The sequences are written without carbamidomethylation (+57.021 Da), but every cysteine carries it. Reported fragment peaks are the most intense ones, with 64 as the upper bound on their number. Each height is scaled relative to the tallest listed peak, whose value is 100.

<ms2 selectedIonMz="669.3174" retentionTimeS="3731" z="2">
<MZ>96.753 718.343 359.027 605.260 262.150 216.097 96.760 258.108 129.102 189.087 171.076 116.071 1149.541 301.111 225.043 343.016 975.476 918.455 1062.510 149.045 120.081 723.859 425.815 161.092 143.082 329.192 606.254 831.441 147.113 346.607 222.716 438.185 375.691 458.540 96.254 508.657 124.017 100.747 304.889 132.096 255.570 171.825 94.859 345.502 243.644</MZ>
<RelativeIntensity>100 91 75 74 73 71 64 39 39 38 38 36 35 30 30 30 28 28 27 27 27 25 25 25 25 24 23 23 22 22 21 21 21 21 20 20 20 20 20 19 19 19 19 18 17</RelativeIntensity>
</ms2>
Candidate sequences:
1) STSSGSILNNDSR (99%)
Mods: none
Precursor error: -1.2 ppm
Bonds covered: 7 of 12
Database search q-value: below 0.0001
Source protein: Uridine kinase (TRIADDRAFT_50478, B3S289)
Location: 4-16
Stretches of unproven order: S1-T2, S6-I7, N9-D11, S12-R13
Fragment annotation:
- 161.092: a2
- 171.076: b2-H2O
- 189.087: b2
- 258.108: b3-H2O
- 262.150: y2
- 605.260: y5
- 718.343: y6
- 918.455: y8
- 975.476: y9
- 1062.510: y10
- 1149.541: y11

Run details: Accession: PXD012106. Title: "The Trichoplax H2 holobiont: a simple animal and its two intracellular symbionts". The sample analysed here came from Trichoplax sp. H2. Recorded for this sample: material: whole animals. Digest: trypsin. Mass spectrometer Q Exactive, fragmentation HCD.